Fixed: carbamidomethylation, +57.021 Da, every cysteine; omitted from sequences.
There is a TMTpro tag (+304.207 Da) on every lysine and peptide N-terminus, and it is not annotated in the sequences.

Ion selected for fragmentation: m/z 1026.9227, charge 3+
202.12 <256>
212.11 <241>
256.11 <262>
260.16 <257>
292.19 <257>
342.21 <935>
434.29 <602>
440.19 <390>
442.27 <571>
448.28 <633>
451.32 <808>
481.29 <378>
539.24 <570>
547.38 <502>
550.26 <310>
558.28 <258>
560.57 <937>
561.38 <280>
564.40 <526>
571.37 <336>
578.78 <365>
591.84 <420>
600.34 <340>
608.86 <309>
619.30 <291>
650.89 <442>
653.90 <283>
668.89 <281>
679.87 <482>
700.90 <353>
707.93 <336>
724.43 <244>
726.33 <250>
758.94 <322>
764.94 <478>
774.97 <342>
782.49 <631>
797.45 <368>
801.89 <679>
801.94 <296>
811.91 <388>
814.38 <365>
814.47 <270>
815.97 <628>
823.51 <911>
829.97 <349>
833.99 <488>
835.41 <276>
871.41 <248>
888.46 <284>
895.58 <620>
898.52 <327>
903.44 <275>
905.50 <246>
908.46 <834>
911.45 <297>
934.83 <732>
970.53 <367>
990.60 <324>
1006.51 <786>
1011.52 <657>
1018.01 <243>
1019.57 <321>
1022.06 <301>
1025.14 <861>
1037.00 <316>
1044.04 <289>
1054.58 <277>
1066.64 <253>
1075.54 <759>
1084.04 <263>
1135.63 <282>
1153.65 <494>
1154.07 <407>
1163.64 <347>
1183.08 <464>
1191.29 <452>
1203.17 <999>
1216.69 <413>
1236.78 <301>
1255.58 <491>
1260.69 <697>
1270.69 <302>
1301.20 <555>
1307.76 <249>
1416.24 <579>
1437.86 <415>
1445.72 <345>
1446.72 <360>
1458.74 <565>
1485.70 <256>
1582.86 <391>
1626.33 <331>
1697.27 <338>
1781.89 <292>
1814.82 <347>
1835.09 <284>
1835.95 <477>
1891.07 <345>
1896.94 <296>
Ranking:
1. HLQVILLDSNPLQSPPAQVCLK (99%)
Modifications: only the fixed ones | Formula: C126[13C]14H234N32[15N]4O38S | Calculated mass: 3077.7557 Da | Precursor error: -3.0 ppm | Cleavages seen: 12 of 21 | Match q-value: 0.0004 | Protein match: Leucine-rich repeat and calponin homology domain-containing protein 4 (LRCH4, O75427) | Organism: Homo sapiens | Residues whose order the peaks leave open: L2-Q3, S9-N10, P11-S14, P15-Q18
Marked peaks:
451.32 y1 +K
564.40 y2 +L
724.43 y3 +C
823.51 y4 +V
1216.69 y8
608.86 y8++
442.27 b1 +H
342.21 b3++ +LQ
782.49 b4 +V
895.58 b5 +I
448.28 b5++
561.38 b7++ +LL
1236.78 b8 +D
1437.86 b10 +SN
434.29 y1-NH3
547.38 y2-NH3
600.34 y8-NH3++
970.53 y15-H2O++
653.90 b9-NH3++
758.94 b11-H2O++
815.97 b12-NH3++

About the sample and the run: The biological source of the sample is Homo sapiens. The protease here was trypsin. Acquired on Orbitrap Astral with HCD.